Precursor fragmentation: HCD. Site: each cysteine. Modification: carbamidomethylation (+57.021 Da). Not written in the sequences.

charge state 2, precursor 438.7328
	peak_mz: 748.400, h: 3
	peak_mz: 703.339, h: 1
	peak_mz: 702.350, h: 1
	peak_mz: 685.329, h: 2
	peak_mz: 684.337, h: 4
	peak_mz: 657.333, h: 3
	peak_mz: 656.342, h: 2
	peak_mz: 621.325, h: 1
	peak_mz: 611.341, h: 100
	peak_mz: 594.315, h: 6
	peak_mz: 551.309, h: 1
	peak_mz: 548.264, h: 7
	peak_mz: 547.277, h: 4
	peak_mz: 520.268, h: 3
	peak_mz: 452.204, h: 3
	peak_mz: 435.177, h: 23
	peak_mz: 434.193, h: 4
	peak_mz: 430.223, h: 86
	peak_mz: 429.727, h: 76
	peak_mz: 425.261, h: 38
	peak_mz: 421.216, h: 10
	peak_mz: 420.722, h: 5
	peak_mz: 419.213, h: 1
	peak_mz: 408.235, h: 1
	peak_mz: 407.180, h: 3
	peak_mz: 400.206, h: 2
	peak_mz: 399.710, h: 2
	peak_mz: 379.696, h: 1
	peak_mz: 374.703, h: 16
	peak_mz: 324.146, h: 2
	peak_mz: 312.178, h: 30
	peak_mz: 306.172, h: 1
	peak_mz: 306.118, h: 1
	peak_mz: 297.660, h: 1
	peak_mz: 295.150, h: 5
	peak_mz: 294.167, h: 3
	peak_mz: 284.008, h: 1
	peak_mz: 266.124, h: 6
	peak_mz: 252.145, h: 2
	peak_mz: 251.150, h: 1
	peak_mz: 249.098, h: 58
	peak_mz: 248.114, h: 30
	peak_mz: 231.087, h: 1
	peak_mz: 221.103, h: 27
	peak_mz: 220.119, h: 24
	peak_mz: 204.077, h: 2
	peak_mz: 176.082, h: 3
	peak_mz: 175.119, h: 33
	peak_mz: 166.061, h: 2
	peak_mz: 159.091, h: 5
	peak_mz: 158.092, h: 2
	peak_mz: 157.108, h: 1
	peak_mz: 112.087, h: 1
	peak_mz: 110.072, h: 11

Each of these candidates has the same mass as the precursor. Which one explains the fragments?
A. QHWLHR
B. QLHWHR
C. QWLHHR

A

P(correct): 0.99
Annotation: immonium H = 110.072; immonium R-NH3 = 112.087; y1-H2O = 157.108; y1-NH3 = 158.092; immonium W = 159.091; y1 = 175.119; b2-H2O = 248.114; b2-NH3 = 249.098; internal LH = 251.150; b2 = 266.124; y2-H2O = 294.167; y2-NH3 = 295.150; y4-NH3^2 = 297.660; y4^2 = 306.172; y2 = 312.178; internal HW = 324.146; y5^2 = 374.703; y3-NH3 = 408.235; y3 = 425.261; parent-H2O^2 = 429.727; parent-NH3^2 = 430.223; b3-H2O = 434.193; b3-NH3 = 435.177; b3 = 452.204; b4-H2O = 547.277; b4-NH3 = 548.264; y4-NH3 = 594.315; y4 = 611.341; b5-H2O = 684.337; b5 = 702.350; y5 = 748.400